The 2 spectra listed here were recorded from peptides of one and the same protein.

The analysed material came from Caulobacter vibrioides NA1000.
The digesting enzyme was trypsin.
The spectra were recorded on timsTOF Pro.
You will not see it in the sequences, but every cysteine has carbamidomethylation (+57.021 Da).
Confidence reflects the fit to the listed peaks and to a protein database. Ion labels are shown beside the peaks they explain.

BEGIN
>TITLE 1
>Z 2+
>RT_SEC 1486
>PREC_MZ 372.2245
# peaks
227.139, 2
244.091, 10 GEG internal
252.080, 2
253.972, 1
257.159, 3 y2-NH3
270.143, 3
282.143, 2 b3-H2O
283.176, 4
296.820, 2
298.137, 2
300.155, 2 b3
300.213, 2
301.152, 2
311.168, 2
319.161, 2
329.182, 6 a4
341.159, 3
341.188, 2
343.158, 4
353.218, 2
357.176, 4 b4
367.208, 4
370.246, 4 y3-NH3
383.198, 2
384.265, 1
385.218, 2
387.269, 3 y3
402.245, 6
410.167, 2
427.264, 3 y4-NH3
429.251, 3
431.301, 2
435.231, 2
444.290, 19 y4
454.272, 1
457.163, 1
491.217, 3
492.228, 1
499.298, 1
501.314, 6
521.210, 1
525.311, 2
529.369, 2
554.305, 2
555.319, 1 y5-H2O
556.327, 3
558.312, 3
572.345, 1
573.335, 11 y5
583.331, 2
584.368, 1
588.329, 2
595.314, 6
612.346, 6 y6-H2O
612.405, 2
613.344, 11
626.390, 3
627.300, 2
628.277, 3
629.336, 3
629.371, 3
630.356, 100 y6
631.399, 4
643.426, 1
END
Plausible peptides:
1) LGEGLVR - 95%

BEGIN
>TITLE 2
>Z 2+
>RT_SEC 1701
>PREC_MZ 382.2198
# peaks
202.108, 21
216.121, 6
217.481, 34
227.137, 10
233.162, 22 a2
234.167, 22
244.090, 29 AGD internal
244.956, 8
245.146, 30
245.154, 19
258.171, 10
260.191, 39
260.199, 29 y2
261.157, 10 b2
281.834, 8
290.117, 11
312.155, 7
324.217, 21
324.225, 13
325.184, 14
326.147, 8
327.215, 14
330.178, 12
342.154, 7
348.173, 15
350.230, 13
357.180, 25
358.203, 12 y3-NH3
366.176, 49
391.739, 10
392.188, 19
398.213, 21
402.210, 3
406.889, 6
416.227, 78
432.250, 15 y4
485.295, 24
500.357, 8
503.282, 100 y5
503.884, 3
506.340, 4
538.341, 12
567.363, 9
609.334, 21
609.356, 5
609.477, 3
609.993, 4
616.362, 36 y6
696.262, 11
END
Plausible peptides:
1) FLAGDLK - 95%

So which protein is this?
Ferrichrome-iron receptor (CCNA_01856, A0A0H3C999).

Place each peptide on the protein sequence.
LGEGLVR (393-399), FLAGDLK (643-649).

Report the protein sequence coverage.
Covered: 14 of 732 residues = 2%.